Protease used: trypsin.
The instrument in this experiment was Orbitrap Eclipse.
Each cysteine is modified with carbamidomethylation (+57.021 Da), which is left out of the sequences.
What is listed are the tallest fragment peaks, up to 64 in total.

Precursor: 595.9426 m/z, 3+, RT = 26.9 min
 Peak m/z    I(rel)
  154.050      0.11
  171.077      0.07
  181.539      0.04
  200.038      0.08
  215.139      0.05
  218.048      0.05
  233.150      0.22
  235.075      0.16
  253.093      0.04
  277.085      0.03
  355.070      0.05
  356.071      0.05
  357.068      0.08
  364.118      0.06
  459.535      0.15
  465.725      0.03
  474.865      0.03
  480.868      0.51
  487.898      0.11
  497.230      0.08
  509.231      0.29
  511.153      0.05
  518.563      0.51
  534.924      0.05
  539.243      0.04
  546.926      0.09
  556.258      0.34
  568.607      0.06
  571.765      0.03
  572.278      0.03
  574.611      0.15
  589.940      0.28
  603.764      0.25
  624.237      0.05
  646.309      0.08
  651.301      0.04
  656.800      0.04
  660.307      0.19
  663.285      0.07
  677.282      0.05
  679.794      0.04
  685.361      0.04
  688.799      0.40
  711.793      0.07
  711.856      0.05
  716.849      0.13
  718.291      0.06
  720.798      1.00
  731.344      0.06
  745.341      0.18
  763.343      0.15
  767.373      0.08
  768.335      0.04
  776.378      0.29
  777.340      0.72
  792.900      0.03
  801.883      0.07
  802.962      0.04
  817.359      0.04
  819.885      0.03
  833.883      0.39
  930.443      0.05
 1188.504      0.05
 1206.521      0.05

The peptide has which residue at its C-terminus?
That is threonine (T).

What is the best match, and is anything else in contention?
SM(ox)EM(ox)LVEHQAHDILT (very strong)

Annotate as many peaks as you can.
b2-CH4SO (171.077), y2-H2O (215.139), y2 (233.150), b2 (235.075), int(HD) (253.093), int(M(ox)E) (277.085), b3 (364.118), b4 (511.153), parent-CH4SO+++ (574.611), parent-H2O+++ (589.940), b5 (624.237), b11++ (663.285), b12-H2O++ (711.793), y12++ (711.856), b12++ (720.798), y13-H2O++ (767.373), b13-H2O++ (768.335), y13++ (776.378), b13++ (777.340), b14++ (833.883), b10 (1188.504)

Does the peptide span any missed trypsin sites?
No site was missed.

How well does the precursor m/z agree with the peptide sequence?
Using the theoretical m/z of 595.9431, one obtains an error of -0.8 ppm.

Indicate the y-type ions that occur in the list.
y2, y12 and y13.

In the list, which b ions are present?
b2, b3, b4, b5, b10, b11, b12, b13 and b14.